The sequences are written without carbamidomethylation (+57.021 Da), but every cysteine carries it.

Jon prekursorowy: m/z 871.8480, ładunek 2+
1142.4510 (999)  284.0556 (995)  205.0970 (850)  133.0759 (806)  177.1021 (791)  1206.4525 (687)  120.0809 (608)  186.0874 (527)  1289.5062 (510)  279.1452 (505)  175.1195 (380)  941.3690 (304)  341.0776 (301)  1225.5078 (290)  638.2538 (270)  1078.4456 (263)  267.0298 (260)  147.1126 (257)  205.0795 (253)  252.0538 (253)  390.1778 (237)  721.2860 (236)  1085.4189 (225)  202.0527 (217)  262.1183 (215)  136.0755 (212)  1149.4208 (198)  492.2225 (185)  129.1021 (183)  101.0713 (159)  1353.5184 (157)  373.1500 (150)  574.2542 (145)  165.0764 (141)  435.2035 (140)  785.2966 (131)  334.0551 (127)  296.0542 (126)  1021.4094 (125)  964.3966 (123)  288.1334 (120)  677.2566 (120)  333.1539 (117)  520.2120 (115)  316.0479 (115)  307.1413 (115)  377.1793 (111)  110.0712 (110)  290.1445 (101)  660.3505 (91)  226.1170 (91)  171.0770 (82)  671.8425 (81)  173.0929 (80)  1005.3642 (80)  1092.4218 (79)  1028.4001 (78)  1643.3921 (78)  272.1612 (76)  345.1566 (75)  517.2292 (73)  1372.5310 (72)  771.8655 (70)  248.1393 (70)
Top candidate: GFGQFGGSGYM(+15.99)GGM(+15.99)SDR
Estimated probability: 0.99
Competing matches: -
Mods: oxidation on M11 and oxidation on M14 | Calculated mass: 1741.6825 Da | Mass error: -0.6 ppm | Explained intensity: 47% | Bond coverage: 12 of 16 | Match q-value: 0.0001 | Protein match: Myelin expression factor 2 (myef2, Q32PS6) | Protein positions: 459-475 | Taxon: Danio rerio | Residues whose order the peaks leave open: G1-F2, G9-Y10, G12-M14
Assigned peaks: y1+ (175.12), y2+ (290.14), y3+ (377.18), y6+ (638.25), y7+ (785.30), y9+ (1005.36), y10+ (1092.42), y11+ (1149.42), y12+ (1206.45), y13+ (1353.52), y13++ (677.26), b2+ (205.10), b3+ (262.12), b4+ (390.18), y6-CH4SO+ (574.25), y12-CH4SO+ (1142.45), b4-NH3+ (373.15), b5-NH3+ (520.21), b8-NH3+ (721.29), b10-NH3+ (941.37), a2+ (177.10), internal-FGQ (333.15), immonium Q (101.07), immonium F (120.08), immonium Y (136.08)

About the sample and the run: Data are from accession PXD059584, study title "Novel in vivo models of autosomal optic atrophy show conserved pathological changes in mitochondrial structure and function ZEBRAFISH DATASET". The sample was taken from Danio rerio. Sample details: material: larval heads. Proteins were cut into peptides with trypsin. Measurements were performed with Q Exactive as the instrument. These are deconvoluted peaks, so an ion of higher charge, the precursor included, can appear at its 1+ m/z.